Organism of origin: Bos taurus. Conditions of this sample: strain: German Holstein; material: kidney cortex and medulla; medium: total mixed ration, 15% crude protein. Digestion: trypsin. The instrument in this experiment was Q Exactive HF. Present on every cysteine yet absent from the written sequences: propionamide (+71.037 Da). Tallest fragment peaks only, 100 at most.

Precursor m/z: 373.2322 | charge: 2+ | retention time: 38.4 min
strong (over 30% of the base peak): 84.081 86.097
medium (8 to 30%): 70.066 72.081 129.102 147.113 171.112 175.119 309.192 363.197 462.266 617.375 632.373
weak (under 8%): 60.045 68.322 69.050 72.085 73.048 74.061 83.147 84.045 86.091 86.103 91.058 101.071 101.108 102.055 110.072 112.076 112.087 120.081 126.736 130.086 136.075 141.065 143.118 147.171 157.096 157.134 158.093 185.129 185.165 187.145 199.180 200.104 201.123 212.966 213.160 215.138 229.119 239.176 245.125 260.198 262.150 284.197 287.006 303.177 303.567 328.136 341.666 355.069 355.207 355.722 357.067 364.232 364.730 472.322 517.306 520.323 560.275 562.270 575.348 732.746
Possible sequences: {"LGLVTSR": "almost certain"}
Monoisotopic mass: 744.4494 Da | Backbone bonds with an ion: 6 of 6 | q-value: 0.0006 | Protein: Protein MON2 homolog (MON2, A0AAA9T6Y7) | Position in protein: 596-602 | Organism: Bos taurus | Order not fixed by the main ion series: none
Identified fragments:
| m/z | ion |
|---|---|
| 60.045 | immonium S |
| 72.081 | immonium V |
| 74.061 | immonium T |
| 86.097 | immonium L/I |
| 112.087 | immonium R-NH3 |
| 143.118 | a2 |
| 158.093 | y1-NH3 |
| 171.112 | b2 |
| 175.119 | y1 |
| 185.165 | internal LV-CO |
| 201.123 | internal VT |
| 213.160 | internal LV |
| 245.125 | y2-NH3 |
| 262.150 | y2 |
| 284.197 | b3 |
| 363.197 | y3 |
| 462.266 | y4 |
| 575.348 | y5 |
| 632.373 | y6 |